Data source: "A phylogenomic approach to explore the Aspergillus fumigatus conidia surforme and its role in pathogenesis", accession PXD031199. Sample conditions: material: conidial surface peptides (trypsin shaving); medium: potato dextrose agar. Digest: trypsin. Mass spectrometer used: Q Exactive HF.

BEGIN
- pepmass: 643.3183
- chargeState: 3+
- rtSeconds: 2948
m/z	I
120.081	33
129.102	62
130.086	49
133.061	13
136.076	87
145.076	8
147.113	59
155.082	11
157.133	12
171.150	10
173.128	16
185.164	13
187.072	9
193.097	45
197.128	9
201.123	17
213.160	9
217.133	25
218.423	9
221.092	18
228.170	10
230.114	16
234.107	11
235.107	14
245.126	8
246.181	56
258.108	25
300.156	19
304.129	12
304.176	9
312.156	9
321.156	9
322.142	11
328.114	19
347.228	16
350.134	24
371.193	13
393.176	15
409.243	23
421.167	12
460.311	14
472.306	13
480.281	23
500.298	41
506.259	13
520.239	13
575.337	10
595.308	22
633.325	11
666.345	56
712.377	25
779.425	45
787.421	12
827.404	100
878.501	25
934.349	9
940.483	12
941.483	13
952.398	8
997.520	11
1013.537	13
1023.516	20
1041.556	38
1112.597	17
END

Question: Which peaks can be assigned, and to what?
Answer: 129.10 (y1-H2O) | 130.09 (y1-NH3) | 136.08 (Y immonium) | 147.11 (y1) | 193.10 (a2) | 221.09 (b2) | 228.17 (y2-H2O) | 246.18 (y2) | 258.11 (internal-ADA) | 300.16 (internal-LAD) | 304.13 (b3-H2O) | 322.14 (b3) | 350.13 (internal-DAY) | 371.19 (internal-LADA) | 393.18 (internal-YTQ) | 409.24 (y3) | 480.28 (y4) | 595.31 (y5) | 666.35 (y6) | 779.43 (y7) | 878.50 (y8) | 934.35 (b10-NH3)

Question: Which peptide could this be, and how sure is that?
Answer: GYTQGGSNADVVLADAYVK (confidence 0.99)

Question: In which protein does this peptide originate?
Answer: Alpha-1,2-mannosidase family protein, putative (AFUA_1G10790, Q4WT26, Aspergillus fumigatus), residues 414 to 432.

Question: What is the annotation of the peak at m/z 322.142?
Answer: Peak m/z 322.142 -> b3: the first 3 residues (GYT), charge 1+.

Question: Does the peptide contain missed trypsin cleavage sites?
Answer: Zero.

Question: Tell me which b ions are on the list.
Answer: b2 and b3.